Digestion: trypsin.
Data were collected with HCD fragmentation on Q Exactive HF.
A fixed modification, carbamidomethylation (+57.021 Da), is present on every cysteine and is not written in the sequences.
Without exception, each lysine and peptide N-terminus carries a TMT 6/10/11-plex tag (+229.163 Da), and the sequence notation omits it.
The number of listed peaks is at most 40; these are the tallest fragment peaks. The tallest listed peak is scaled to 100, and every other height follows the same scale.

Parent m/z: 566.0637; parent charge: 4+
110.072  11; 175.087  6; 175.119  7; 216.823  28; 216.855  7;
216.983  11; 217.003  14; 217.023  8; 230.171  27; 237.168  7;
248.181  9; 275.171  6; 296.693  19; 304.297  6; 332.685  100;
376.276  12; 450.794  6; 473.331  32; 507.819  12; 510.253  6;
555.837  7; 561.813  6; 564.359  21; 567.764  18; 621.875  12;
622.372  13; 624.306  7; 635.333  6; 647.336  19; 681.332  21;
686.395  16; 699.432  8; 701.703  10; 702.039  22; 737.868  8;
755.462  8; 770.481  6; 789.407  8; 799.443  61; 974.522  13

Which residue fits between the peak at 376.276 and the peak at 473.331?
The residue matching the gap of 97.055 is proline (P), residue mass 97.053.

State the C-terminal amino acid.
It is lysine (K).

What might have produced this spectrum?
YRDPEEDLNLASRPK (confidence 99%)

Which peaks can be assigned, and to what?
* 376.276 = y1+
* 473.331 = y2+
* 237.168 = y2++
* 450.794 = y6++
* 507.819 = y7++
* 564.359 = y8++
* 621.875 = y9++
* 686.395 = y10++
* 799.443 = y12++
* 275.171 = b2++
* 332.685 = b3++
* 510.253 = b6++
* 567.764 = b7++
* 624.306 = b8++
* 681.332 = b9++
* 737.868 = b10++
* 699.432 = y4-NH3+
* 770.481 = y5-NH3+
* 647.336 = b3-NH3+
* 561.813 = p-NH3++++
* 230.171 = tag ion
* 622.372 = y9++ isotope